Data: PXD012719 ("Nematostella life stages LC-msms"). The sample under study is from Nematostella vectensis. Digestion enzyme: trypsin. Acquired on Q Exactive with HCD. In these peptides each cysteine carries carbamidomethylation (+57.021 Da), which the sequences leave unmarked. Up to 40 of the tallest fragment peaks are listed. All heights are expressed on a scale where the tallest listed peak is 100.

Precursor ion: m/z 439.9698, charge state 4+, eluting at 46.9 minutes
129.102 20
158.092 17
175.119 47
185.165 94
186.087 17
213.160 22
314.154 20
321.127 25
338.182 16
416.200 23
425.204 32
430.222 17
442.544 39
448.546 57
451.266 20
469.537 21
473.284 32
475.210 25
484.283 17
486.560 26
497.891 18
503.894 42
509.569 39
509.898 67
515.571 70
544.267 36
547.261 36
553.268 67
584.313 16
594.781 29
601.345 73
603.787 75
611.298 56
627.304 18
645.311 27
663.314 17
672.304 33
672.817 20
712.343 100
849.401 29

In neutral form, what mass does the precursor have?
Take the m/z, subtract 1.00728, multiply what remains by 4, and you get 1755.850 Da.

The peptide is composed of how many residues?
Number of residues: 15.

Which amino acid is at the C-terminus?
Arginine, written R.

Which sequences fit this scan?
1) VLSNHGQATHTCIYR - secure

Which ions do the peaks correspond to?
158.092: y1-NH3+, 175.119: y1+, 185.165: a2+, 186.087: internal GQ, 213.160: b2+, 338.182: y2+, 416.200: y6-H2O++, 425.204: y6++, 448.546: y11+++, 451.266: y3+, 486.560: y12+++, 515.571: y13+++, 553.268: y14+++, 594.781: y10-H2O++, 603.787: y10++, 611.298: y4+, 663.314: y11-H2O++, 712.343: y5+, 849.401: y6+

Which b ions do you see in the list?
b2.

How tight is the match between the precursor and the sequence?
By calculation the m/z is 439.9691, which means an error of +1.5 ppm.

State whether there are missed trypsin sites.
None were missed.

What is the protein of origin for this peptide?
SUN domain-containing protein (NEMVEDRAFT_v1g108621, A7S8D4), residues 174 to 188.